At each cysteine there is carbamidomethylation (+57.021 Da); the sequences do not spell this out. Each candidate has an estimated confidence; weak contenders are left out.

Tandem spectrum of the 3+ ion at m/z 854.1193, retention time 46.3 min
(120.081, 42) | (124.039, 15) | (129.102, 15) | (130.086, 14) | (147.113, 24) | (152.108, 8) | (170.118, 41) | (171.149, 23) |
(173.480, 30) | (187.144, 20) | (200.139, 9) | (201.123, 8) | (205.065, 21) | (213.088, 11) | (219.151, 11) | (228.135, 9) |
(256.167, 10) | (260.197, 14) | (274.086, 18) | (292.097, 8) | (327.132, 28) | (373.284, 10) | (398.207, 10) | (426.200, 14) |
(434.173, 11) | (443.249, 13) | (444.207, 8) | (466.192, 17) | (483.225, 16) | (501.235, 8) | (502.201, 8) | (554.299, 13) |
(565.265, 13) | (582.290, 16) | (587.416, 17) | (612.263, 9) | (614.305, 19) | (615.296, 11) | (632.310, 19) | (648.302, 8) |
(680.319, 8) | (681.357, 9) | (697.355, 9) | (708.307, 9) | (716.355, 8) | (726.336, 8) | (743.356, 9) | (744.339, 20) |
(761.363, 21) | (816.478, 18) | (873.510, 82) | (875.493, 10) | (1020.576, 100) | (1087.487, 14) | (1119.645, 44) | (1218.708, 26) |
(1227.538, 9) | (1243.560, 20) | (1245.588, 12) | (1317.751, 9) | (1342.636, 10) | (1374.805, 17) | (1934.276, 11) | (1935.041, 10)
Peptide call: GM[Oxidation]SLNLEPDNVGVVVFGNDK[hydroxyisobutyryl]LIK
Posterior probability: 90%
Modifications: oxidation on M2 and hydroxyisobutyrylation on K20; Elemental formula: C113H186N28O37S; Monoisotopic mass: 2559.3254 Da; Intensity explained: 68%; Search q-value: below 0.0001; Organism: Mus musculus; Neutral mass: 2559.336 Da; Residues the ladder does not order: G1-M2, L4-L6, P8-N10, N18-D19
Identified fragments:
120.08,immonium F
129.10,y1-H2O+
130.09,y1-NH3+
147.11,y1+
187.14,y3++
200.14,internal LN-CO
201.12,internal SL
205.07,b2+
213.09,internal PD
228.14,internal LN
256.17,internal VGV
260.20,y2+
274.09,b3-H2O+
292.10,b3+
327.13,internal PDN
373.28,y3+
426.20,internal PDNV
443.25,internal DK[hydroxyisobutyryl]L
483.23,internal PDNVG
501.24,internal GNDK[hydroxyisobutyryl]
502.20,b5-NH3+
582.29,internal PDNVGV
587.42,y4+
614.31,b6-H2O+
632.31,b6+
697.36,b7-CH4SO+
761.36,b7+
816.48,y6+
873.51,y7+
1020.58,y8+
1087.49,b10+
1119.65,y9+
1218.71,y10+
1243.56,b12+
1342.64,b13+
1374.81,y12+

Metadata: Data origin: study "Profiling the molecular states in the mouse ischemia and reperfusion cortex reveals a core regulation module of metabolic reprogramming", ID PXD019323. In terms of species, the sample is from Mus musculus. Brain tissue lysed in 8 M urea, reduced, alkylated, trypsin digested; lactylpeptides enriched with pan anti-lactyllysine antibody beads; nanoLC (EASY-nLC 1000, 15 cm C18) on Q Exactive Plus, DDA top 12. Proteolysis was carried out with trypsin. Spectra were acquired by HCD fragmentation; the instrument was Q Exactive Plus.